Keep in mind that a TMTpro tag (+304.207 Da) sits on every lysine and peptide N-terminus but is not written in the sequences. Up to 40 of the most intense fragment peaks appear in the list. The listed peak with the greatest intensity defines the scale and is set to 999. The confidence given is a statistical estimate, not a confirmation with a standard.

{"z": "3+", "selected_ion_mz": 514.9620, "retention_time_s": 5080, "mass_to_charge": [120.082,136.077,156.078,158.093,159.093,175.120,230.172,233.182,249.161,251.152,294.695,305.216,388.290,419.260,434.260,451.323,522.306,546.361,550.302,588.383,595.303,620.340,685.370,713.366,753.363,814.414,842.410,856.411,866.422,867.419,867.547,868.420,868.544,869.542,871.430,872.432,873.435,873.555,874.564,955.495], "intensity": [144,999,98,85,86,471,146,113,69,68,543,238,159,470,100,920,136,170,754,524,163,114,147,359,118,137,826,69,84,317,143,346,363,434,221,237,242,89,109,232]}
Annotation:
451.323 → y1+
588.383 → y2+
294.695 → y2++
419.260 → b1+
550.302 → b2+
713.366 → b3+
842.410 → b4+
955.495 → b5+
522.306 → a2+
685.370 → a3+
814.414 → a4+
251.152 → int. LH
136.077 → immonium Y
305.216 → intact tag
Proposed peptide: NMYELHK (0.99)
PTMs: only the fixed ones | Chemical formula: C57[13C]14H113N13[15N]4O18S | Precursor error: +7.8 ppm | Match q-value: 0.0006 | From protein: Eukaryotic translation initiation factor 3 subunit F (Eif3f, Q9DCH4) | Residues: 159-165 | Order not fixed by the main ion series: none

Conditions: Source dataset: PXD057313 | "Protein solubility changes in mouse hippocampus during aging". Biological source: Mus musculus. Recorded for this sample: run type: fraction series; material: hippocampus; fraction: 1. The protease used was trypsin. Measured on Orbitrap Exploris 480 (HCD).